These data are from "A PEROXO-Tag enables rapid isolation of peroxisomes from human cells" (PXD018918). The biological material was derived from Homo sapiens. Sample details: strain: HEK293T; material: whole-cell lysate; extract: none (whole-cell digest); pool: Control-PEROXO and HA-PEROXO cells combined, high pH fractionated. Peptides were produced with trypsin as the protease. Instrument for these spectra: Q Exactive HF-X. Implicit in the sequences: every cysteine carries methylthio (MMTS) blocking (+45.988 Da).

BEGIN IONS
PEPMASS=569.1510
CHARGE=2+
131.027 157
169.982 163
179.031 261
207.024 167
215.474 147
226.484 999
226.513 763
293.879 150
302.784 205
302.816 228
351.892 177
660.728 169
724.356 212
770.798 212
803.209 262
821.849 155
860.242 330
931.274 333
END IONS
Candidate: GCAGGCECGDK (prob. 90%)
Molecular formula: C38H64N12O16S6; Calculated mass: 1136.2887 Da; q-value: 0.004; Protein: Protein Mis18-alpha (MIS18A, Q9NYP9); Taxon: Homo sapiens
Peak assignments:
179.031,a2
207.024,b2
803.209,y7
860.242,y8
931.274,y9